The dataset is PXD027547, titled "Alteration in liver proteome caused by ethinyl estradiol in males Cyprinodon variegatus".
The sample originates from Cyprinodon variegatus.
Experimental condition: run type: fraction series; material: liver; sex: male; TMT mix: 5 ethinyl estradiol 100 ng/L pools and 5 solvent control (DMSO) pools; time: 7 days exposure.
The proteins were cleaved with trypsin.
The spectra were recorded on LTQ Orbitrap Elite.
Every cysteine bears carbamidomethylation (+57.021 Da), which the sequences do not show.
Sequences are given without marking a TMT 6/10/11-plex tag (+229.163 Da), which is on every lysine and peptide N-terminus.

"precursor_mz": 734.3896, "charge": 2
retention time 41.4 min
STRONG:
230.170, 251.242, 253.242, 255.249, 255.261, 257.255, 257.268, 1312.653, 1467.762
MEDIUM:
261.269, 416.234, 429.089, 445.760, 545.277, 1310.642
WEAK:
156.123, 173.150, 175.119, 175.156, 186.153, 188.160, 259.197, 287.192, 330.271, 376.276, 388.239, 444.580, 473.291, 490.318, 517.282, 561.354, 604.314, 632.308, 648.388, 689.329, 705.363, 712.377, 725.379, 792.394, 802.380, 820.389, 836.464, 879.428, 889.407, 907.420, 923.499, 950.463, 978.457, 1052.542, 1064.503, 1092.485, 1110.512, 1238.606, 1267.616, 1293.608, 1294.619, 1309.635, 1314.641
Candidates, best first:
* GEESTSSANK	99%
Elemental formula: C54[13C]8H104N14[15N]2O24; Monoisotopic mass: 1466.7618 Da; Precursor mass error: +1.9 ppm; Explained intensity: 32%; Bonds covered: 8 of 9; Protein match: N-ethylmaleimide-sensitive factor attachment protein, alpha b (A0A3Q2G9D7); Position in protein: 154-163; Taxon: Cyprinodon variegatus; Precursor neutral mass: 1466.765 Da; Order not shown by the fragments: T5-S6
Explained peaks: [(376.276, "y1"), (490.318, "y2"), (561.354, "y3"), (648.388, "y4"), (836.464, "y6"), (923.499, "y7"), (1052.542, "y8"), (287.192, "b1"), (416.234, "b2"), (545.277, "b3"), (632.308, "b4"), (820.389, "b6"), (907.420, "b7"), (978.457, "b8"), (473.291, "y2-NH3"), (802.380, "b6-H2O"), (889.407, "b7-H2O"), (259.197, "a1"), (388.239, "a2"), (517.282, "a3"), (604.314, "a4"), (792.394, "a6"), (879.428, "a7"), (950.463, "a8"), (725.379, "prec-H2O^2"), (1467.762, "prec"), (230.170, "cleaved tag")]